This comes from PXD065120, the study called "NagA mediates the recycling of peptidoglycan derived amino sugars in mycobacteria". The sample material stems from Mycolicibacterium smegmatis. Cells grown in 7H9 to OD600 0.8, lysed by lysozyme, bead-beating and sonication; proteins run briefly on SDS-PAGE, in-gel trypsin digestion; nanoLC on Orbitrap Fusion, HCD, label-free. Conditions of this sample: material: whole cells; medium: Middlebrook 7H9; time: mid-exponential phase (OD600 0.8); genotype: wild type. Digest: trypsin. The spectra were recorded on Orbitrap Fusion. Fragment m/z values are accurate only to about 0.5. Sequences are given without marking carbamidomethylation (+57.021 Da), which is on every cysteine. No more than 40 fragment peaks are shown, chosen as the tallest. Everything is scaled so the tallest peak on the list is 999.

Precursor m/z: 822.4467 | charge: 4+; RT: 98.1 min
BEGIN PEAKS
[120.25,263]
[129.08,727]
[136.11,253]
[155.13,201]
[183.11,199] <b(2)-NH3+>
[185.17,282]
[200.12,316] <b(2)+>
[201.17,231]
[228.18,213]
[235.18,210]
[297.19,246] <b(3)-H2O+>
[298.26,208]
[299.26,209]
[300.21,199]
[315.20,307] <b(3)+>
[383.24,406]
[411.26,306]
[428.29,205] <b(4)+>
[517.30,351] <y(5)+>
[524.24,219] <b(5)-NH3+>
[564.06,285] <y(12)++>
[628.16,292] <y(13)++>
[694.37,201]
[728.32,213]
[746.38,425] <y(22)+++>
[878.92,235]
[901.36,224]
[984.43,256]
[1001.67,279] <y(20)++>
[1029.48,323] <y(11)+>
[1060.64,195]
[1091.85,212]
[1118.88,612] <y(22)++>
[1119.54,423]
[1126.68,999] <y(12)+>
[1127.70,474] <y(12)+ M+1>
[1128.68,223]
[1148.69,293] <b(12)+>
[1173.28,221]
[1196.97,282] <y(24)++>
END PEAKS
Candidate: QADIIIAAVGVPHMVTADMVKPGAAVVDVGVSR
P(correct): 90%
Mods: none | Monoisotopic mass: 3285.7577 Da | Cleavages seen: 11 of 32 | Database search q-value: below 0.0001